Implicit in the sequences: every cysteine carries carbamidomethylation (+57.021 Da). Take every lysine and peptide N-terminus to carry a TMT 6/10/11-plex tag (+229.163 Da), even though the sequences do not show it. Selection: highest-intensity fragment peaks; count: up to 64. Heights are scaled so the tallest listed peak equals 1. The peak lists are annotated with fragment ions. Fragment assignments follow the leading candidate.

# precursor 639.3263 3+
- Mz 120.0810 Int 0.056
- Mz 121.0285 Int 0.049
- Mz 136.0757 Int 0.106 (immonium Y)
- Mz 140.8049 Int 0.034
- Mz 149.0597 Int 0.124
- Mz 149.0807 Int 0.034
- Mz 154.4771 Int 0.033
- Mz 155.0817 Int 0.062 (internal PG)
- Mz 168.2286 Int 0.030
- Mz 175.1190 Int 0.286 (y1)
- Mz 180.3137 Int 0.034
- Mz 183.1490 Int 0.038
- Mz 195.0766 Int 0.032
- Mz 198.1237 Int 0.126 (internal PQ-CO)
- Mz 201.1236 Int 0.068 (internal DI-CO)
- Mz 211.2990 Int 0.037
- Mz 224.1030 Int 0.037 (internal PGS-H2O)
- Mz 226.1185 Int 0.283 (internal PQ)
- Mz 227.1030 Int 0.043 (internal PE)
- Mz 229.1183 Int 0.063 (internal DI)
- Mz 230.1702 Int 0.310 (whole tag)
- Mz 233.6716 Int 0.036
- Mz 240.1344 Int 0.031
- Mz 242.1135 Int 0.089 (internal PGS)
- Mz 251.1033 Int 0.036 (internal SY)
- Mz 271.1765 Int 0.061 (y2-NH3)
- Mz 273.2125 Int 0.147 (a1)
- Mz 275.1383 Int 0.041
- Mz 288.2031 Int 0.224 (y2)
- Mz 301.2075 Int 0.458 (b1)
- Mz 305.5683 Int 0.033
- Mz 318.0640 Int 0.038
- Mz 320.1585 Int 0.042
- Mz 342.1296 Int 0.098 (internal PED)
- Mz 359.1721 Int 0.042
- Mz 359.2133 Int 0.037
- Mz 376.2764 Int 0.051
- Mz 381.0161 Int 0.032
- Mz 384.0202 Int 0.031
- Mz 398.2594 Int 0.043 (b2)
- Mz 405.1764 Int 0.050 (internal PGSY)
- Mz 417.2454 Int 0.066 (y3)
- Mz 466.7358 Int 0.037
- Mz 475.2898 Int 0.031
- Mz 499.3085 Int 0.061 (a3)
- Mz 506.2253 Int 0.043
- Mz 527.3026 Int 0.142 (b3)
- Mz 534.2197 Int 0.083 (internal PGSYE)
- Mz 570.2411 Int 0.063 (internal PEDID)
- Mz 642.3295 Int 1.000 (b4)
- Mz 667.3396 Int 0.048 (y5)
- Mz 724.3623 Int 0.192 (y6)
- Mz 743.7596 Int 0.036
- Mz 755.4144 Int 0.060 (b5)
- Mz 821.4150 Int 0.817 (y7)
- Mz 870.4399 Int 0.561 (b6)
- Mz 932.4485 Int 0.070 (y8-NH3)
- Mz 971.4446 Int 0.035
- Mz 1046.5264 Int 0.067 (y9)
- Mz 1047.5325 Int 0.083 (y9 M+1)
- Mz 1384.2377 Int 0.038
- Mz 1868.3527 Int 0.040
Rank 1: APEDIDPQPGSYEIR
Certainty: 0.99
Could also be: none close
Mods: only the fixed ones
Formula: C81[13C]4H131N20[15N]O29
Theoretical neutral mass: 1914.9526 Da
Matched intensity: 83%
Backbone bonds with an ion: 12 of 14

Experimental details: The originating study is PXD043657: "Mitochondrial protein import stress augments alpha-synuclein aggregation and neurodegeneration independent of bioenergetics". Taxonomy: Mus musculus. Conditions of this sample: material: spinal cord, Triton X-100 insoluble fraction; extract: 0.5% Triton X-100 insoluble fraction. Digest: trypsin. Instrument for these spectra: Orbitrap Fusion Lumos.